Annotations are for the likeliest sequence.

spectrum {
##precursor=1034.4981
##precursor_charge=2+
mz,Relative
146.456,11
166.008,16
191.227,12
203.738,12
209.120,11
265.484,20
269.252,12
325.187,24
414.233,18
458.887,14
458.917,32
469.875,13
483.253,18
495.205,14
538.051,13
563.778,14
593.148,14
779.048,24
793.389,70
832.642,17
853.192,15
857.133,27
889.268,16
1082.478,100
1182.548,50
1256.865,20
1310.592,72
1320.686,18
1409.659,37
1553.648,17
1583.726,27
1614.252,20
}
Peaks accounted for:
y7: 793.389
y10: 1082.478
y12: 1310.592
y13: 1409.659
y15: 1583.726
b5: 414.233
b4-H2O: 325.187
Peptide call: LAASAASSVEVSSDPFAMEAK [fairly high]
Precursor mass error: -0.7 ppm
Observed mass: 2066.982 Da

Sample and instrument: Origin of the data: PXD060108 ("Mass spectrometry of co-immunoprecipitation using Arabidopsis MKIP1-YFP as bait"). Organism(s): Arabidopsis thaliana. Conditions of this sample: strain: Col-0; extract: anti-YFP co-immunoprecipitate. Proteolysis was carried out with trypsin. Recorded on Q Exactive. Processing: isotope clusters collapsed and converted to charge 1; other peaks left as measured.